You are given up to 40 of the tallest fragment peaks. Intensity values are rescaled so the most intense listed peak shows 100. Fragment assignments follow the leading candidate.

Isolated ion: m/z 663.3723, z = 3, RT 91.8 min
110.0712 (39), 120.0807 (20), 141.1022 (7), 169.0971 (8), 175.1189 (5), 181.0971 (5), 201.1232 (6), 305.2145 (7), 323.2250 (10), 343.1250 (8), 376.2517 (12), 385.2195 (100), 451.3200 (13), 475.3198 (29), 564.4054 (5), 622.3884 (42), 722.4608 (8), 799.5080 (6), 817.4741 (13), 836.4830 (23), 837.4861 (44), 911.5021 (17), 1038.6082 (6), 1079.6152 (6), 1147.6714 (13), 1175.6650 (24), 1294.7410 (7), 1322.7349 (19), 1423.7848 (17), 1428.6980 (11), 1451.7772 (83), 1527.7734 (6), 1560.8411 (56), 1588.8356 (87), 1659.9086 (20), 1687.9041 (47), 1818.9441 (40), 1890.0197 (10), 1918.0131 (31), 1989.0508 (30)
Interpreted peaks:
175.1189,y1
385.2195,y3
376.2517,b1
475.3198,b2
622.3884,b3
836.4830,b5
1175.6650,b8
1147.6714,a8
120.0807,immonium F
305.2145,whole tag
Top candidate: (+304.21)-AVFVDLEPTVIDE(-18.01)VR
Conf.: 0.75
Next best: (+304.21)-AVFVDLEPT(-18.01)VIDEVR (0.05); none of these (0.20)
Measured neutral mass: 1987.095 Da

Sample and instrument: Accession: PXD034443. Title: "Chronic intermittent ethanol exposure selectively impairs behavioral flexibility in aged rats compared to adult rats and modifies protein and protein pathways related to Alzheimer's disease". Sample origin: Rattus norvegicus. Sample details: material: hippocampus; time: aged (70 weeks old at start); tmt mix: ethanol gavage and water gavage rats; fraction: 24. The enzyme used for digestion was trypsin. Spectra from Q Exactive HF.